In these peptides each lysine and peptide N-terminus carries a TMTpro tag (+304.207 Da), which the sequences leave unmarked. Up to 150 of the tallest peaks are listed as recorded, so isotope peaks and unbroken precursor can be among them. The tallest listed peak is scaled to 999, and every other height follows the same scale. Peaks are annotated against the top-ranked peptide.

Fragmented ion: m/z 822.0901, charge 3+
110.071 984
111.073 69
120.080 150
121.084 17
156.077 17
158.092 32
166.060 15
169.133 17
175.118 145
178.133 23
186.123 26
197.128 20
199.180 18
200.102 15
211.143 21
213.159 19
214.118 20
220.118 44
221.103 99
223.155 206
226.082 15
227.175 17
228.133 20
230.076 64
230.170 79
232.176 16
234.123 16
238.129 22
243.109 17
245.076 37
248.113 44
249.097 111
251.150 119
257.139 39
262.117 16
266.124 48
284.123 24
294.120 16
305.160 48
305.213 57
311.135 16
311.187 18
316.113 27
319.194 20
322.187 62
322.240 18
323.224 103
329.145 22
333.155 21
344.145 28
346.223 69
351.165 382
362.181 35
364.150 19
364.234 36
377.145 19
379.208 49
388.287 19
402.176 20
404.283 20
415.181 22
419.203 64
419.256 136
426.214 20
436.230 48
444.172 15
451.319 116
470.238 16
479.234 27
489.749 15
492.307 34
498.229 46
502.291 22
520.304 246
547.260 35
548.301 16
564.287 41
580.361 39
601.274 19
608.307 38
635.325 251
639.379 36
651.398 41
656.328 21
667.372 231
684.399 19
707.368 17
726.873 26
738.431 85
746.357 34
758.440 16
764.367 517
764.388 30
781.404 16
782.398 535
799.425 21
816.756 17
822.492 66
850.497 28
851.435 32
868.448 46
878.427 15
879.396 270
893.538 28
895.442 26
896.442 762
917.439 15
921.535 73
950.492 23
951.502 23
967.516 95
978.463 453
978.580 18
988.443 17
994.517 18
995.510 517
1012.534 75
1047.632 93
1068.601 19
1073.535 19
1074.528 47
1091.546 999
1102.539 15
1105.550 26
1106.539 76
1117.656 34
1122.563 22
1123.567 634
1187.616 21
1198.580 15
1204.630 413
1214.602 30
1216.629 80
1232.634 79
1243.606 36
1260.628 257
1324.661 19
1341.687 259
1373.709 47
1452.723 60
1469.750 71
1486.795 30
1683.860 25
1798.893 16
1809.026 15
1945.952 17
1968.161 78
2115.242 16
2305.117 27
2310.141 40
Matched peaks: 175.118 y_1 +R, 322.187 y_2 +F, 436.230 y_3 +N, 564.287 y_4 +Q, 635.325 y_5 +A, 764.367 y_6 +E, 879.396 y_7 +D, 978.463 y_8 +V, 1091.546 y_9 +I, 1204.630 y_10 +I, 1341.687 y_11 +H, 1469.750 y_12 +Q, 419.256 b_1 +N, 520.304 b_2 +T, 667.372 b_3 +F, 782.398 b_4 +D, 896.442 b_5 +N, 995.510 b_6 +V, 1123.567 b_7 +Q, 1260.628 b_8 +H, 1373.709 b_9 +I, 1486.795 b_10 +I, 158.092 y_1-NH3, 305.160 y_2-NH3, 419.203 y_3-NH3, 547.260 y_4-NH3, 746.357 y_6-H2O, 1073.535 y_9-H2O, 1074.528 y_9-NH3, 1324.661 y_11-NH3, 1452.723 y_12-NH3, 502.291 b_2-H2O, 764.388 b_4-H2O, 878.427 b_5-H2O, 1105.550 b_7-H2O, 1106.539 b_7-NH3, 1243.606 b_8-NH3, 1683.860 b_12-NH3, 492.307 a_2, 639.379 a_3, 868.448 a_5, 967.516 a_6, 1232.634 p^2+, 186.123 internal-NV-CO, 199.180 internal-II-CO, 200.102 internal-AQ, 213.159 internal-IV, 214.118 internal-NV, 223.155 internal-HI-CO, 227.175 internal-II, 228.133 internal-VQ, 230.076 internal-DN, 234.123 internal-NF-CO, 238.129 internal-QH-CO, 243.109 internal-QN, 245.076 internal-DE, 251.150 internal-HI, 262.117 internal-NF, 266.124 internal-QH, 316.113 internal-DEA, 329.145 internal-DNV, 344.145 internal-VDE, 364.150 internal-TFD, 364.234 internal-HII, 377.145 internal-FDN, 379.208 internal-QHI, 415.181 internal-VDEA, 444.172 internal-DEAQ, 479.234 internal-NVQH, 110.071 imm H, 120.080 imm F, 305.213 cleaved tag, 111.073 imm H 13C, 121.084 imm F 13C
Possible sequences:
#1 NTFDNVQHIIVDEAQNFR | confident
Modified residues: only the fixed ones
Calculated mass: 2463.2467 Da
Matched intensity: 77%
Cleavages seen: 17 of 17
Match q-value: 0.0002
Precursor neutral mass: 2463.248 Da
Order not shown by the fragments: none

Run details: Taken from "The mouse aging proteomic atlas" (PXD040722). The biological source of the sample is Mus musculus. Sample conditions: strain: C57BL/6J; genotype: wild type; mixed in run: ages 6, 15, 24 and 30 months. Proteolysis was carried out with trypsin. Measurements were performed with Orbitrap Fusion Lumos as the instrument.